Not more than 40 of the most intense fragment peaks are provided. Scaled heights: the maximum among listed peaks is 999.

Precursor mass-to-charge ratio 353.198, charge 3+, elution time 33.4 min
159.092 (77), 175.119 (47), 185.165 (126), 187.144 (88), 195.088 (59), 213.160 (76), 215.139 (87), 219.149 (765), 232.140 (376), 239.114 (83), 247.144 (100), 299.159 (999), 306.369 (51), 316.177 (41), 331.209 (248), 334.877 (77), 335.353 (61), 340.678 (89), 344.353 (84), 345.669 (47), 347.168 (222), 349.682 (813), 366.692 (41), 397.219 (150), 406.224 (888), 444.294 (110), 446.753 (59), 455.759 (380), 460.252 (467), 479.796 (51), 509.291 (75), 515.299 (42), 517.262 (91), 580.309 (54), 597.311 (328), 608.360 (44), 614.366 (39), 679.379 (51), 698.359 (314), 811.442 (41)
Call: FVLTHLDGR
Conf.: very high, 99%
Cleavages seen: 8 of 8
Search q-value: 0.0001
From protein: DnaJ family chaperone, putative (TGME49_311240, A0A125YKU4)
Protein positions: 296-304
Measured neutral mass: 1056.572 Da
Residues the ladder does not order: none
Interpreted peaks:
y1	175.12
y2	232.14
y3	347.17
y4	460.25
y5	597.31
y5^2	299.16
y6	698.36
y6^2	349.68
y7	811.44
y7^2	406.22
y8^2	455.76
b2	247.14
y6-H2O^2	340.68
y7-H2O^2	397.22
y8-H2O^2	446.75
a2	219.15
internal VL-CO	185.17
internal LT-CO	187.14
internal VL	213.16
internal LT	215.14
internal TH	239.11

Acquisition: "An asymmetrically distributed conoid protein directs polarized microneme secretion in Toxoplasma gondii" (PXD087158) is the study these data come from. The sample analysed here came from Toxoplasma gondii ME49. The enzyme used for digestion was trypsin.